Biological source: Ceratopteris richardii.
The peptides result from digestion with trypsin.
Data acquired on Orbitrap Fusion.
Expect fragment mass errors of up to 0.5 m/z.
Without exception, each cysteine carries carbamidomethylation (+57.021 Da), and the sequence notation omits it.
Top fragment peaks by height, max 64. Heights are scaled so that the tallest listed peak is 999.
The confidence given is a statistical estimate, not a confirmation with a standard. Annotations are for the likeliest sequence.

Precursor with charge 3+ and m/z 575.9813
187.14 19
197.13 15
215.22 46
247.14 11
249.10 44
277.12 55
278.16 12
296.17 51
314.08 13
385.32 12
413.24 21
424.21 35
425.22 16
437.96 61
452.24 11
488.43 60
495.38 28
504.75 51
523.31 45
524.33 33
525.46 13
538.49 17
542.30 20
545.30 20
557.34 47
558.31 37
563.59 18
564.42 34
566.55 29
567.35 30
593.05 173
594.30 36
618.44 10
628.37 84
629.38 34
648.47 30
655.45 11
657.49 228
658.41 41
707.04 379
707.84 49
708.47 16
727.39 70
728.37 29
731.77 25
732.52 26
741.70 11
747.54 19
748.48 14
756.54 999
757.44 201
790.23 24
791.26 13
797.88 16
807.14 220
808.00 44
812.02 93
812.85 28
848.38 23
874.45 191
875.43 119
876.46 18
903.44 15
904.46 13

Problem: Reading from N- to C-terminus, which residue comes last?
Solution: R, that is, arginine.

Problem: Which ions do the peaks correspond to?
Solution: 215.22 (b(2)), 296.17 (b(3)-H2O), 413.24 (b(4)), 542.30 (b(5)), 545.30 (y(4)), 564.42 (y(9)^2), 593.05 (y(10)^2), 657.49 (y(11)^2), 707.04 (y(12)^2), 756.54 (y(13)^2), 807.14 (y(14)^2)

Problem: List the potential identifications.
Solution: ITVVEGANHFLQLER (prob. 99%)